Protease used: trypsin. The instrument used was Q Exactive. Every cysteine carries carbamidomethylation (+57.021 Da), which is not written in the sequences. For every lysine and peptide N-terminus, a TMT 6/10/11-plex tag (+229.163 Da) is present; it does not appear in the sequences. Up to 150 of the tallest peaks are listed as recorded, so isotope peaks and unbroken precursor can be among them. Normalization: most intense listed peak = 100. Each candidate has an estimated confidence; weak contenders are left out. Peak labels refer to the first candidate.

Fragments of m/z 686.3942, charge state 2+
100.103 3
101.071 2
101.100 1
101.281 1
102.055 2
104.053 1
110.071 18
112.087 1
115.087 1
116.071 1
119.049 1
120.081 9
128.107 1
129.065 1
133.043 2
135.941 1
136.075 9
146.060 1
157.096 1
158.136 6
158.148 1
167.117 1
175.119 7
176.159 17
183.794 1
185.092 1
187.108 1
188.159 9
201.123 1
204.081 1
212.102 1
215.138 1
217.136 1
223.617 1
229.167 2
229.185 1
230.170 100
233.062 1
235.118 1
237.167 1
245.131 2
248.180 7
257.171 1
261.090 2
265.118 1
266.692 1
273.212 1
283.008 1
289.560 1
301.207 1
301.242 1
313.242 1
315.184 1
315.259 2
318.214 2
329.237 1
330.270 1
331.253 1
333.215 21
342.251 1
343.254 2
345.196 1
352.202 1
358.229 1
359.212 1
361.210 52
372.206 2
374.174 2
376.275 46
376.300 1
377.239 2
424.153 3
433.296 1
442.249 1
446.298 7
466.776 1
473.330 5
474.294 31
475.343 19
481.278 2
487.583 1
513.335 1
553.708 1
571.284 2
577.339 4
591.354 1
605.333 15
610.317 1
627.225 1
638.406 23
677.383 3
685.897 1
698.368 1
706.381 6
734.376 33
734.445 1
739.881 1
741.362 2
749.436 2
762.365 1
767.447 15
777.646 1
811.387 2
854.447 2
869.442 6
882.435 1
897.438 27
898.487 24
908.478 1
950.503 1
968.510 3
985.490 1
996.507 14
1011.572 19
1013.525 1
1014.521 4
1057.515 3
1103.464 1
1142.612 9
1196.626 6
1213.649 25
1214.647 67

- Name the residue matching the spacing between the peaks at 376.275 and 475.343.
  Spacing 99.068 -> valine (V), residue mass 99.068.

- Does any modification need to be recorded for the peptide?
  No, none.

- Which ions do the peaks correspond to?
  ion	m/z
cleaved tag	230.17
b1	361.21
y1	376.28
b4	734.38
b2	474.29
b5	897.44
y5	898.49
y3	638.41
a1	333.22
y6	1011.57
y2	475.34
b3	605.33
y4	767.45
b6	996.51
immonium Y	136.08
a2	446.30
a4	706.38
a5	869.44
a3	577.34
a6	968.51
internal-MEY	424.15
precursor-H2O 2+	677.38
internal-ME	261.09
internal-IME	374.17
immonium E	102.06
y4-H2O	749.44
internal-IM	245.13
internal-IM-CO	217.14
immonium M	104.05

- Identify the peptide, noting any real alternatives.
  {"MIMEYVK": "very strong, 99%"}

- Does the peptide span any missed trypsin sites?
  The peptide contains none.

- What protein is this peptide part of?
  COP9 signalosome complex subunit 6 (NEMVEDRAFT_v1g122914, A7SLN0), residues 225 to 231.

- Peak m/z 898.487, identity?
  m/z 898.487 is assigned as y5, that is, the last 5 residues (MEYVK), charge 1+.